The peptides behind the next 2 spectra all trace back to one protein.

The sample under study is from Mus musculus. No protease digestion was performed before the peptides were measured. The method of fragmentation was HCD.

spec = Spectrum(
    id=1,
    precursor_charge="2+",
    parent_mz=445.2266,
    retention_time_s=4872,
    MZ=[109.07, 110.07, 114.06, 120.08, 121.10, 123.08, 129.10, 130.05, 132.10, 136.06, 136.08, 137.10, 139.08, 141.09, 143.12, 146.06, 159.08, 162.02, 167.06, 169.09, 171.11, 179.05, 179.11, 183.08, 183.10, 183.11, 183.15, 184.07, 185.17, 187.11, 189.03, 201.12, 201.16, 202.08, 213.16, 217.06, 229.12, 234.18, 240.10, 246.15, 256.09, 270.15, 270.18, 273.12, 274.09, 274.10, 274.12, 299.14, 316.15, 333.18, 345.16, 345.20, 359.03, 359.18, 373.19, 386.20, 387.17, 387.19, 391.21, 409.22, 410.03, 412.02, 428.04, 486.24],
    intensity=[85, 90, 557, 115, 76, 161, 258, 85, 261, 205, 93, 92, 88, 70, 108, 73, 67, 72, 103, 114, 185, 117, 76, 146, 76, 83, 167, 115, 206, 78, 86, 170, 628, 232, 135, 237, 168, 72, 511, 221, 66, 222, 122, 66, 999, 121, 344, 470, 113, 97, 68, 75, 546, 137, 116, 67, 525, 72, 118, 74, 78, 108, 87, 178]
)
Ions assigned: 274.09 (b3), 114.06 (b1), 387.17 (b4), 274.12 (internal CGL), 132.10 (y1), 217.06 (b2), 246.15 (y2), 486.24 (b5), 229.12 (y2-NH3), 359.18 (a4), 270.18 (internal GLV), 373.19 (internal CGLV), 316.15 (y3-NH3), 333.18 (y3), 387.19 (y4-NH3), 386.20 (y4-H2O), 273.12 (internal ASN)
Peptide: (+42.01)-ACGLVASNL
Est. probability: 99%
Alternative assignments: none found

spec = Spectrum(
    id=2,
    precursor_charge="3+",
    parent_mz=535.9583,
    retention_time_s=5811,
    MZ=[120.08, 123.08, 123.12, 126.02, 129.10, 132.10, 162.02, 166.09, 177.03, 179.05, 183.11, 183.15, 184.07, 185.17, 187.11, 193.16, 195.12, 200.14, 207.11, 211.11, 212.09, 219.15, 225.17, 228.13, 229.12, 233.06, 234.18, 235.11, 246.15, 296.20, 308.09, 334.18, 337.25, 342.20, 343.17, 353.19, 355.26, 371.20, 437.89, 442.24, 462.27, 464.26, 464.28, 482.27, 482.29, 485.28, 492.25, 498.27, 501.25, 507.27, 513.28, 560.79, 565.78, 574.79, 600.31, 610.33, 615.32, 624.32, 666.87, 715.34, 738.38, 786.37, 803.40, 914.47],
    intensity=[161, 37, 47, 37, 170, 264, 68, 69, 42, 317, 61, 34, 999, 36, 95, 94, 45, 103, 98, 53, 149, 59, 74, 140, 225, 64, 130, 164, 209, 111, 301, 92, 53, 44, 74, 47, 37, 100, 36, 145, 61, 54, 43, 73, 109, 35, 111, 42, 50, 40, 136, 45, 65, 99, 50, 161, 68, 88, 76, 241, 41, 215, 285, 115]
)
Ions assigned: 132.10 (y1), 715.34 (b7), 229.12 (y2-NH3), 786.37 (b8), 246.15 (y2), 120.08 (imm F), 442.24 (b4), 228.13 (y2-H2O), 513.28 (b5), 914.47 (b9), 492.25 (b10-H2O^2+), 574.79 (b11^2+), 334.18 (internal SFV), 624.32 (b12^2+), 343.17 (b3), 615.32 (b12-H2O^2+), 565.78 (b11-H2O^2+), 462.27 (internal KSFV), 600.31 (b6), 501.25 (b10^2+), 342.20 (y3-NH3), 485.28 (a5)
Peptide: RGEVASDAKSFVLNL
Est. probability: 99%
Alternative assignments: none found

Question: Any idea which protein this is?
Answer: Galectin-1 (Lgals1, P16045).

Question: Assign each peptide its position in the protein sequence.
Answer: ACGLVASNL (2-10), RGEVASDAKSFVLNL (21-35).

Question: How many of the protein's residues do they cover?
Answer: That is 24 of 135 residues, so 18%.